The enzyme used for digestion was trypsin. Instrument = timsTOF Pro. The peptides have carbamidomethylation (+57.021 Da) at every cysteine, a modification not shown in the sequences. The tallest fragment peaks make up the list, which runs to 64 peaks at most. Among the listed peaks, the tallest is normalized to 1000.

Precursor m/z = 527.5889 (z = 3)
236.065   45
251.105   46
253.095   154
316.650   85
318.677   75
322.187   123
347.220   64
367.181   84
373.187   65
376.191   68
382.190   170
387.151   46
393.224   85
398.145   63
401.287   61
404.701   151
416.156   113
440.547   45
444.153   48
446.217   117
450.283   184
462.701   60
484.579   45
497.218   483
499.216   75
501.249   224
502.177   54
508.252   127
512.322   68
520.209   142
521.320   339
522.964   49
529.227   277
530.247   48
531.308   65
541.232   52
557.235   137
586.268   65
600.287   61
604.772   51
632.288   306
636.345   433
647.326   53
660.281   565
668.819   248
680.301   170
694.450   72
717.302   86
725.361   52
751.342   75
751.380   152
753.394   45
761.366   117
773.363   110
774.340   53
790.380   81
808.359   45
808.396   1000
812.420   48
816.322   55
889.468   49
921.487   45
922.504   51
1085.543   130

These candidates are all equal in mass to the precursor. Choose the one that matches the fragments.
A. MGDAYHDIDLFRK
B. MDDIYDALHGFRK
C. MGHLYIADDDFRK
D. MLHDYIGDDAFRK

Answer D: MLHDYIGDDAFRK.

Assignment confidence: near certain, 99%
Fragment annotation:
450.283 → y3
521.320 → y4
636.345 → y5
318.677 → y5++
751.380 → y6
376.191 → y6++
808.396 → y7
404.701 → y7++
921.487 → y8
600.287 → y10++
668.819 → y11++
446.217 → y11+++
725.361 → y12++
382.190 → b3
497.218 → b4
660.281 → b5
773.363 → b6
367.181 → y6-H2O++
790.380 → y7-H2O
557.235 → b10-H2O++
632.288 → a5
253.095 → internal-HD
416.156 → internal-HDY